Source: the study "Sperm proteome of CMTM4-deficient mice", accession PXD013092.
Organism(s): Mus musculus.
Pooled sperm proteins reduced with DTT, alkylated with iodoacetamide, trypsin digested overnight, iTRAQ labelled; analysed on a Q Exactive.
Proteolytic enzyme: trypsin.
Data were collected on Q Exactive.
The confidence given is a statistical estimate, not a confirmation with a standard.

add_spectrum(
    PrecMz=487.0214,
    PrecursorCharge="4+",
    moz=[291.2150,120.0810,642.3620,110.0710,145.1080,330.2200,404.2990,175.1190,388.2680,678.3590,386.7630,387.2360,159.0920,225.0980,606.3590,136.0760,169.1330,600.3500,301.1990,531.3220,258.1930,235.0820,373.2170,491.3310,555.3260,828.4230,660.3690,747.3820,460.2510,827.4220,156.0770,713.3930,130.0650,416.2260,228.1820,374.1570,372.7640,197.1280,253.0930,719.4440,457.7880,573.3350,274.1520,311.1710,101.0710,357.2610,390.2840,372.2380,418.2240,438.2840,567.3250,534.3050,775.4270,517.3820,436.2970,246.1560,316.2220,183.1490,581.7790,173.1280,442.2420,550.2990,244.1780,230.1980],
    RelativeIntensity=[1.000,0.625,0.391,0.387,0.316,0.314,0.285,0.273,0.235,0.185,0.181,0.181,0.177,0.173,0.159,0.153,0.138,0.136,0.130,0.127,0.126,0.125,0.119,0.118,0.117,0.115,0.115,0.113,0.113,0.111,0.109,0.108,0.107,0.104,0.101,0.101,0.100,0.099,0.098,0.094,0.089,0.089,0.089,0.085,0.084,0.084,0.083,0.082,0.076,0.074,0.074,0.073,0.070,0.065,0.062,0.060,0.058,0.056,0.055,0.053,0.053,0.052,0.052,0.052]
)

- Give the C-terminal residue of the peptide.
  Arginine (R)

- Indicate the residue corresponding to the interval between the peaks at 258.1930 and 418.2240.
  The difference is 160.0310, which corresponds to cysteine (C) with carbamidomethylation, residue mass 160.0306.

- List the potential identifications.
  1. [+144.1021]-IC[+57.0215]LTDHFK[+144.1021]PLWAR | near certain, 99%

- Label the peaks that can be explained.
    175.12 y1+
  246.16 y2+
  457.79 y6++
  531.32 y7++
  258.19 b1+
  418.22 b2+
  747.38 b5+
  230.20 a1+
  110.07 imm(H)
  120.08 imm(F)
  159.09 imm(W)
  145.11 tag ion

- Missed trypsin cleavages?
  Zero missed sites.

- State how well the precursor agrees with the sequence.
  With a calculated m/z of 487.0235, the error comes to -4.2 ppm.

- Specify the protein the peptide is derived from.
  Ubiquitin-fold modifier-conjugating enzyme 1 (Ufc1, Q9CR09), residues 115 to 127.

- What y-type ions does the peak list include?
  y1, y2, y6 and y7.